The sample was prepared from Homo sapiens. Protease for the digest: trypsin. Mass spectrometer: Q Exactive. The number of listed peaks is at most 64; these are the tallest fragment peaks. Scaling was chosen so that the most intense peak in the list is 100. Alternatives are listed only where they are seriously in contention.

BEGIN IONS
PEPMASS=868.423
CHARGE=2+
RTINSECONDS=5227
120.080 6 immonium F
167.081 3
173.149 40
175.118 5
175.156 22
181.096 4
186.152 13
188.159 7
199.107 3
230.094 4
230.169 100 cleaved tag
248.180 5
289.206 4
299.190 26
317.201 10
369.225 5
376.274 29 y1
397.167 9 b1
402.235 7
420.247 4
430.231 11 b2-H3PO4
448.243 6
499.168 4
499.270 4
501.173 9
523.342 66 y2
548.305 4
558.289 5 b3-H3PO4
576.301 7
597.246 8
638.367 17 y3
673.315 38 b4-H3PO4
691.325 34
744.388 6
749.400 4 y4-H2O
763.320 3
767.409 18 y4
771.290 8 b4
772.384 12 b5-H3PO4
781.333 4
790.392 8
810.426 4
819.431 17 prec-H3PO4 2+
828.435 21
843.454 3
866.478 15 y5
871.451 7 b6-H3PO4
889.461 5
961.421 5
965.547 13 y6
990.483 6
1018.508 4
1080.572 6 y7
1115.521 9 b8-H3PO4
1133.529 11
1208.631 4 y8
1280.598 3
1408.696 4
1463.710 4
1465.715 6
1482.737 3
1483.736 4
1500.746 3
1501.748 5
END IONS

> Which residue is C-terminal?
K, lysine.

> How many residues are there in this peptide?
10 residues long.

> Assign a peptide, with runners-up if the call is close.
[+229.1629]-S[+79.9663]MQDVVEDFK[+229.1629] (very strong)

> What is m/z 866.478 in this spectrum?
You are looking at y5 at m/z 866.478, which corresponds to the last 5 residues (VEDFK), charge 1+.